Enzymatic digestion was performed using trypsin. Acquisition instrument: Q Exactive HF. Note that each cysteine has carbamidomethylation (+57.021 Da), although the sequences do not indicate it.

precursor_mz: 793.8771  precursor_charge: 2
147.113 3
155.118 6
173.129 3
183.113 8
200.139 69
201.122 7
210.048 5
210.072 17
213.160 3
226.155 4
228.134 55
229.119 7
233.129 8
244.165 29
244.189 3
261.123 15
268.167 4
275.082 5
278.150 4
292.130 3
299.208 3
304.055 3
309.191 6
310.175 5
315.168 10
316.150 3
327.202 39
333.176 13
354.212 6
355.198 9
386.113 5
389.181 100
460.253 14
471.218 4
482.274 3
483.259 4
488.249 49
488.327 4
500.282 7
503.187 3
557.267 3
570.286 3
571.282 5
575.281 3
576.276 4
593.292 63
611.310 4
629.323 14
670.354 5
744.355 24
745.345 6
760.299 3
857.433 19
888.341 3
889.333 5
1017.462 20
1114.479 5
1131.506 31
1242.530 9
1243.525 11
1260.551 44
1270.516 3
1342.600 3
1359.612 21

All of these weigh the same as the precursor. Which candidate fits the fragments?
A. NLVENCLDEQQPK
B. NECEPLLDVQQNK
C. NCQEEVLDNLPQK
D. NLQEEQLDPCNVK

Result: A, NLVENCLDEQQPK. Series b and y, matched ions: 13 for A, 1 for B, 3 for C and 3 for D.

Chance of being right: 99%
Fragment ions: 147.113 is y1, 200.139 is a2, 201.122 is VE-CO internal, 213.160 is LV internal, 226.155 is y2-H2O, 228.134 is b2, 229.119 is VE internal, 244.165 is y2, 275.082 is NC internal, 299.208 is a3, 309.191 is b3-H2O, 310.175 is b3-NH3, 327.202 is b3, 354.212 is y3-H2O, 355.198 is y3-NH3, 482.274 is y4-H2O, 483.259 is y4-NH3, 500.282 is y4, 503.187 is VENC internal, 570.286 is b5, 611.310 is y5-H2O, 629.323 is y5, 744.355 is y6, 857.433 is y7, 1017.462 is y8, 1114.479 is y9-NH3, 1131.506 is y9, 1242.530 is y10-H2O, 1243.525 is y10-NH3, 1260.551 is y10, 1342.600 is y11-NH3, 1359.612 is y11